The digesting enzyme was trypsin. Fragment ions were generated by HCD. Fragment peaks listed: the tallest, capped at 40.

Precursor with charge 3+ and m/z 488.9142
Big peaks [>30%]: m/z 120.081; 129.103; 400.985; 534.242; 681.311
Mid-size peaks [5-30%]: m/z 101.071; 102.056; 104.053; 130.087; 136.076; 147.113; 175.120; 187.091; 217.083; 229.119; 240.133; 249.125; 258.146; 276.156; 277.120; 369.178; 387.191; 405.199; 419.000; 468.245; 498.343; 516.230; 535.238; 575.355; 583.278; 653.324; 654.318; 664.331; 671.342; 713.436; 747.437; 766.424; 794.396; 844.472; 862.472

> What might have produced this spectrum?
1. QKEVDALFEEEK | secure, 99%

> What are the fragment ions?
101.071 (a1); 102.056 (imm(E)); 120.081 (imm(F)); 129.103 (y1-H2O); 130.087 (y1-NH3); 147.113 (y1); 229.119 (int. EV); 240.133 (b2-NH3); 249.125 (int. FE-CO); 258.146 (y2-H2O); 276.156 (y2); 277.120 (int. FE); 369.178 (b3-NH3); 387.191 (y3-H2O); 405.199 (y3); 468.245 (b4-NH3); 516.230 (y4-H2O); 534.242 (y4); 583.278 (b5-NH3); 653.324 (b6-H2O); 654.318 (b6-NH3); 671.342 (b6); 681.311 (y5); 794.396 (y6)

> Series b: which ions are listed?
b6.

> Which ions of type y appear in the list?
y1, y2, y3, y4, y5 and y6.